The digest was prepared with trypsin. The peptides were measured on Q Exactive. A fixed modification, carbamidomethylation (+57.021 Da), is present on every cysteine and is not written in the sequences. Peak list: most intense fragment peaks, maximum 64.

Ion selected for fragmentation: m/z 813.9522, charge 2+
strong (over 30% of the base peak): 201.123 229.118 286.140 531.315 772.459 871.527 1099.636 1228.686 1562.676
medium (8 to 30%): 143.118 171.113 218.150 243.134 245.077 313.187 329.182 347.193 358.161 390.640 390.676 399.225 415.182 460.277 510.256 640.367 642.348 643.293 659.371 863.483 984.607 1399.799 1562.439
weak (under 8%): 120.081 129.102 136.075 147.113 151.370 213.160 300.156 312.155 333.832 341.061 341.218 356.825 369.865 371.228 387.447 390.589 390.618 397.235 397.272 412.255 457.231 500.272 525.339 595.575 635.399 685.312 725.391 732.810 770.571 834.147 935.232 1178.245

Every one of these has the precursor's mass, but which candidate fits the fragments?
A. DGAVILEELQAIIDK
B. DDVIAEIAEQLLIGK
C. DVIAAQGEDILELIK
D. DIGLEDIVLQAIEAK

D (DIGLEDIVLQAIEAK). b and y ions matched: 1 for A, 4 for B, 3 for C and 15 for D.

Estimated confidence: 99%
Peak identities:
147.113 y1+
218.150 y2+
347.193 y3+
460.277 y4+
531.315 y5+
659.371 y6+
772.459 y7+
871.527 y8+
984.607 y9+
1099.636 y10+
1228.686 y11+
229.118 b2+
286.140 b3+
399.225 b4+
643.293 b6+
129.102 y1-H2O+
329.182 y3-H2O+
642.348 y6-NH3+
510.256 b5-H2O+
201.123 a2+
371.228 a4+
143.118 int IG-CO
171.113 int IG
213.160 int IV
243.134 int LE
245.077 int ED
300.156 int GLE
313.187 int LQA
341.218 int VLQ
358.161 int LED
412.255 int VLQA
415.182 int GLED
457.231 int EDIV